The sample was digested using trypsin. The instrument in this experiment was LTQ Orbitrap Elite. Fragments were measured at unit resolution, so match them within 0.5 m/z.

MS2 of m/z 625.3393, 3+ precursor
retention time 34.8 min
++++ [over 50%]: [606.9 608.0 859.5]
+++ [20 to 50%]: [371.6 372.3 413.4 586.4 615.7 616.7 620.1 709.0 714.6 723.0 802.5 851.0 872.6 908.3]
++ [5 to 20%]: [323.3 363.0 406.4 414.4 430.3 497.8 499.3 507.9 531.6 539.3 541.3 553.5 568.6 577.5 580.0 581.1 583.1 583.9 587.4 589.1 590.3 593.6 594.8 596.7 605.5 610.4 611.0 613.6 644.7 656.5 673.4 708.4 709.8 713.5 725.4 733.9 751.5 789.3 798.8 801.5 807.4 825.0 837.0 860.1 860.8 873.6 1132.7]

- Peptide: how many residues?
  The peptide has 18 residues.

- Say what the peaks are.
  y4 430.3 | y6 +GV 586.4 | y7 +Q 714.6 | y8 +S 801.5 | y9 +A 872.6 | y11 +FL 1132.7 | y17^2 859.5 | b7^2 371.6 | b11^2 581.1 | b13^2 +QG 673.4 | b14^2 +V 723.0 | b6-NH3 610.4 | b7-NH3 725.4 | y6 M+1 587.4 | y9 M+1 873.6

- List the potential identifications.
  RAAATRDFLASQGVPASR
Reliability: high